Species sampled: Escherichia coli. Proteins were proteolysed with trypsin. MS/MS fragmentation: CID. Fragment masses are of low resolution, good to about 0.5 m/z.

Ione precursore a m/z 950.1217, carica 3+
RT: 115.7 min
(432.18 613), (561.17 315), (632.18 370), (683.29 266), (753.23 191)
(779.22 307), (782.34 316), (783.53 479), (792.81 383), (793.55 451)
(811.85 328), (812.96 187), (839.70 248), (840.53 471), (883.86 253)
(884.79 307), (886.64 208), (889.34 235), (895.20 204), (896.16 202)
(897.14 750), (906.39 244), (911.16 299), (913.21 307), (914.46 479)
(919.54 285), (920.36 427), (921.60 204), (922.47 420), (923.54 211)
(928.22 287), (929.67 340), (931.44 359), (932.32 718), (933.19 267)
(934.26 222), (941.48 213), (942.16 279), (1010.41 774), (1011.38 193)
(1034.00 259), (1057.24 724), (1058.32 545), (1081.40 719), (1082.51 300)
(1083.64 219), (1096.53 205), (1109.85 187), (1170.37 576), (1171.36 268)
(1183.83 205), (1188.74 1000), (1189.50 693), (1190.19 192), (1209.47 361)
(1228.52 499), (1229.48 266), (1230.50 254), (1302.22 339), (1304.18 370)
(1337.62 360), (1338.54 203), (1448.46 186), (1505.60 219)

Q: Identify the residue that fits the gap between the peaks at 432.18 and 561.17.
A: The spacing of 128.99 matches glutamate (E), whose residue mass is 129.04.

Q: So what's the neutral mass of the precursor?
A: 2847.343 Da, where the mass equals 3 times (m/z − 1.00728).

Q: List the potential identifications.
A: {"IQQLAEVEVAFTADYIDYM[Oxidation]AEWAR": "99%"}

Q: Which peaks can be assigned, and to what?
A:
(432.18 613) y3, (561.17 315) y4, (632.18 370) y5, (683.29 266) b6, (753.23 191) ?
(779.22 307) y6, (782.34 316) b7, (783.53 479) ?, (792.81 383) ?, (793.55 451) ?
(811.85 328) ?, (812.96 187) ?, (839.70 248) b15 2+, (840.53 471) ?, (883.86 253) ?
(884.79 307) y14 2+, (886.64 208) ?, (889.34 235) ?, (895.20 204) ?, (896.16 202) ?
(897.14 750) ?, (906.39 244) ?, (911.16 299) ?, (913.21 307) ?, (914.46 479) ?
(919.54 285) ?, (920.36 427) y15 2+, (921.60 204) ?, (922.47 420) ?, (923.54 211) ?
(928.22 287) ?, (929.67 340) ?, (931.44 359) ?, (932.32 718) ?, (933.19 267) ?
(934.26 222) ?, (941.48 213) ?, (942.16 279) y7, (1010.41 774) b9, (1011.38 193) b9 isotope
(1034.00 259) y17 2+, (1057.24 724) y8, (1058.32 545) y8 isotope, (1081.40 719) b10, (1082.51 300) b10 isotope
(1083.64 219) ?, (1096.53 205) ?, (1109.85 187) ?, (1170.37 576) y9, (1171.36 268) y9 isotope
(1183.83 205) y20 2+, (1188.74 1000) ?, (1189.50 693) ?, (1190.19 192) ?, (1209.47 361) b21 2+
(1228.52 499) b11, (1229.48 266) b11 isotope, (1230.50 254) ?, (1302.22 339) b22 2+, (1304.18 370) y22 2+
(1337.62 360) b23 2+, (1338.54 203) ?, (1448.46 186) y11, (1505.60 219) ?

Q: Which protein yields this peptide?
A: Lactaldehyde dehydrogenase (aldA, P25553), residues 97 to 120.

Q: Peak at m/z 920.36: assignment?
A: m/z 920.36 is y15 2+: the last 15 residues (AFTADYIDYMAEWAR), charge 2+.

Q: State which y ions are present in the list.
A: y3, y4, y5, y6, y7, y8, y9, y11, y14, y15, y17, y20 and y22.